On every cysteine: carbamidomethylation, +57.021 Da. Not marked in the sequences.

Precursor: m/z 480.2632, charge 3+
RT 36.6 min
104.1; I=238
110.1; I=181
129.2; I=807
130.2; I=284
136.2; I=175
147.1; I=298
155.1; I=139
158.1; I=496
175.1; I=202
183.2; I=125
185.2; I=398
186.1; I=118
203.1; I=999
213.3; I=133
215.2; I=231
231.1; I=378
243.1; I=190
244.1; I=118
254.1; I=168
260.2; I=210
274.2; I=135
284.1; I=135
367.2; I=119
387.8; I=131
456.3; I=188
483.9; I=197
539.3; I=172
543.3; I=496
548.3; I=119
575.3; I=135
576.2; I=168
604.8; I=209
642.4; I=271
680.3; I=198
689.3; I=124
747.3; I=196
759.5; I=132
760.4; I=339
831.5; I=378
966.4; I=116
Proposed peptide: MVLETGKHPGELK [0.99]
Modifications: none | Calculated monoisotopic mass: 1437.7650 Da | Measured neutral mass: 1437.768 Da | Order not shown by the fragments: M1-V2, T5-K7, P9-E11
Annotation:
  203.1 a2
  129.2 y1-H2O
  543.3 y5
  231.1 b2
  147.1 y1
  104.1 immonium M
  260.2 y2
  604.8 y11++
  680.3 y6
  483.9 y9++
  243.1 y2-NH3
  110.1 immonium H
  539.3 y10-H2O++
  759.5 b7
  548.3 y10++
  966.4 y9

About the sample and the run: The peptides result from digestion with trypsin. Spectra from Orbitrap Fusion Lumos. Fragment m/z values are accurate only to about 0.5.